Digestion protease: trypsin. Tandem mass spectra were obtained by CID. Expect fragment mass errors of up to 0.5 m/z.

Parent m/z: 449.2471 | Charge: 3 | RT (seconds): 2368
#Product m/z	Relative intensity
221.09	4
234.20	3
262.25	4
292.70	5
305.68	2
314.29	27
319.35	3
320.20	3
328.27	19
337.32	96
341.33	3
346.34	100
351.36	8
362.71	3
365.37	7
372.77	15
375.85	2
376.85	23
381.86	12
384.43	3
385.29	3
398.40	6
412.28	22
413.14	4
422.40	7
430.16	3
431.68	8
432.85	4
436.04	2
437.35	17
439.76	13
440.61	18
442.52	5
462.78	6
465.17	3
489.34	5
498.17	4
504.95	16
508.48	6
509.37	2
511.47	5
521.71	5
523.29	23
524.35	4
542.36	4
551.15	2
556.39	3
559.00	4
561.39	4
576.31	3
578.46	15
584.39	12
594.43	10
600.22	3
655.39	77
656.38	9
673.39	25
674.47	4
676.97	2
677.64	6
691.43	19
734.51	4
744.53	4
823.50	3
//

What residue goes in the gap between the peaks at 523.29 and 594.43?
They sit 71.14 apart, and that matches alanine (A) (residue mass 71.04).

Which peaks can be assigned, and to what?
328.27: b6++ | 337.32: y7-H2O++ | 346.34: y7++ | 351.36: y3 | 372.77: y8-H2O++ | 376.85: b7++ | 381.86: y8++ | 412.28: b8++ | 462.78: b9++ | 523.29: y5 | 524.35: y5 13C | 584.39: b5 | 594.43: y6 | 655.39: b6 | 656.38: b6 13C | 673.39: y7-H2O | 674.47: y7-H2O 13C | 691.43: y7 | 734.51: b7-H2O | 823.50: b8

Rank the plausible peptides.
FSHIVAPATAFGK
Confidence: high, 99%

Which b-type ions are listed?
b5, b6, b7, b8 and b9.